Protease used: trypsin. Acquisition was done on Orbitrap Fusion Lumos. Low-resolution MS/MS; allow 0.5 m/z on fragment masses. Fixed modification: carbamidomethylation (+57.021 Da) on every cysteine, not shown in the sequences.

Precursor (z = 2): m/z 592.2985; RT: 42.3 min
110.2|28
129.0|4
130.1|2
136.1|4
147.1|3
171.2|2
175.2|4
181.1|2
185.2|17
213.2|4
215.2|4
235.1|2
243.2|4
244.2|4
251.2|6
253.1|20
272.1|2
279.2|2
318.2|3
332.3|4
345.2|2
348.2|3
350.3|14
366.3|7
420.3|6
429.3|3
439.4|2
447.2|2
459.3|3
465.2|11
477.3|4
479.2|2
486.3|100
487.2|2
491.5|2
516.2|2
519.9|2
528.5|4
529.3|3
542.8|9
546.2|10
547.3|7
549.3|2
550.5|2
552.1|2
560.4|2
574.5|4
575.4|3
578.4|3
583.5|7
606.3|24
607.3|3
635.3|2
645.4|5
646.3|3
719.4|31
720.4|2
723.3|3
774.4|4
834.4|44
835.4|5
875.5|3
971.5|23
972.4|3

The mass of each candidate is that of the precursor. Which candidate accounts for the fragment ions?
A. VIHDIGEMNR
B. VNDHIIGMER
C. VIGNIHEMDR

Final answer: A, VIHDIGEMNR.

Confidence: almost certain, 99%
Peak assignments:
mz,ion
486.3,y8 2+
834.4,y7
719.4,y6
110.2,imm. H
606.3,y5
971.5,y8
185.2,a2
350.3,b3
465.2,b4
542.8,y9 2+
420.3,y3
835.4,y7 M+1
213.2,b2
175.2,y1
332.3,b3-H2O
578.4,b5
607.3,y5 M+1
972.4,y8 M+1
549.3,y4
720.4,y6 M+1
560.4,b5-H2O
272.1,y2-NH3
447.2,b4-H2O
635.3,b6